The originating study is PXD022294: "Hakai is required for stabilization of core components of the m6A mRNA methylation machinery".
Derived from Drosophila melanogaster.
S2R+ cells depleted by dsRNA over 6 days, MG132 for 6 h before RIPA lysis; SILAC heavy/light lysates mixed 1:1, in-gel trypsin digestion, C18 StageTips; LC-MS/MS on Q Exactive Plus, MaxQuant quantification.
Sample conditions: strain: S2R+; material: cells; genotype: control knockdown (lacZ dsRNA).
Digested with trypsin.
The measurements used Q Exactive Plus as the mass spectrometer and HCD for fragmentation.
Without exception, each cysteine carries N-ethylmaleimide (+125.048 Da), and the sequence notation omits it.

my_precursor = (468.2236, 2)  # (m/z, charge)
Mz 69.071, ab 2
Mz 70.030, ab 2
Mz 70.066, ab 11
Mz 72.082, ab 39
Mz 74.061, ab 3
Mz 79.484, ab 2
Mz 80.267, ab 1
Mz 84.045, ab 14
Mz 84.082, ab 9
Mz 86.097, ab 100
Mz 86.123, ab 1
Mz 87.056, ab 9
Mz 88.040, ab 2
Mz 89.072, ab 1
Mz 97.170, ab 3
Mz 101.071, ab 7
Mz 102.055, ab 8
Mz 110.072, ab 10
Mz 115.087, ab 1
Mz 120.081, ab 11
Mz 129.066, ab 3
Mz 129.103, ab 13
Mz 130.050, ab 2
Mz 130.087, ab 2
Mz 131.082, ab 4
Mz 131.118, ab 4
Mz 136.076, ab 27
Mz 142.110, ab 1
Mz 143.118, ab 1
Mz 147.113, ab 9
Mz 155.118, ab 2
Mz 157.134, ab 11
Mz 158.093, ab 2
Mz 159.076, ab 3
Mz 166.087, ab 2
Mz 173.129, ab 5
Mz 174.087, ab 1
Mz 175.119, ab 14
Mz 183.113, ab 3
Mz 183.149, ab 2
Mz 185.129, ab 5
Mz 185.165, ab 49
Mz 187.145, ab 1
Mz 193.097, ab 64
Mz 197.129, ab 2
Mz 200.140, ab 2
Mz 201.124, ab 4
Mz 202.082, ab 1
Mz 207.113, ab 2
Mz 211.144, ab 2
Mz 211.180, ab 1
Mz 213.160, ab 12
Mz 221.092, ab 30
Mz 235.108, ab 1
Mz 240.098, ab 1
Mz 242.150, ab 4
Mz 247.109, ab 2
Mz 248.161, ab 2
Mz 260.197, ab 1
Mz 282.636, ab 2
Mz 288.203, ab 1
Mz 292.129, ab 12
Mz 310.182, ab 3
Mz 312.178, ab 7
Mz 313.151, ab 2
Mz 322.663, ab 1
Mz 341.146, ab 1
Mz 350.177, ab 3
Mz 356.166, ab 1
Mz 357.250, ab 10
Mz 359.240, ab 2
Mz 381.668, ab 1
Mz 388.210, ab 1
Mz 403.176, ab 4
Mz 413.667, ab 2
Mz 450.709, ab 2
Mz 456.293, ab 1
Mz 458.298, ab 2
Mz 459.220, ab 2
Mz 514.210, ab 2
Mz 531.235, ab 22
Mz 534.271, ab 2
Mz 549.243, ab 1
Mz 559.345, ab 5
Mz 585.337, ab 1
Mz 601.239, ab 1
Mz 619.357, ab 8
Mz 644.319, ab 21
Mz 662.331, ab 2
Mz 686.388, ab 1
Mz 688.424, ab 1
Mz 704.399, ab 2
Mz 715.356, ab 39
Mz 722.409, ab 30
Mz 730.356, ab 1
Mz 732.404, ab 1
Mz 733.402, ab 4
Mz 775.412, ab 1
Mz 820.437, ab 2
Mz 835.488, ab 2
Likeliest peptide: GYAIQCR
Confidence: 0.98
Close rivals: none
Chemical formula: C40H62N12O12S
Calculated monoisotopic mass: 934.4331 Da
Backbone bonds with an ion: 5 of 6
Measured neutral mass: 934.433 Da
Order not fixed by the main ion series: G1-Y2
Labelled peaks: y1 +R 175.119, y2 +C 403.176, y3 +Q 531.235, y4 +I 644.319, y4²⁺ 322.663, y5 +A 715.356, b2 +GY 221.092, b3 +A 292.129, y1-NH3 158.093, y3-NH3 514.210, a2 193.097, parent-H2O²⁺ 459.220, int(AI-CO) 157.134, int(AI) 185.129, int(YA-CO) 207.113, int(YA) 235.108, int(IQ) 242.150, imm(Q-NH3) 84.045, imm(L/I) 86.097, imm(Q) 101.071, imm(Y) 136.076
Another precursor seems to contribute: VIYTTPIK, 2+, precursor 467.78. Ions: y1 147.113, b2 213.160, y2 260.197, y3 357.250, y4 458.298, y5 559.345, y6 722.409, y7 835.488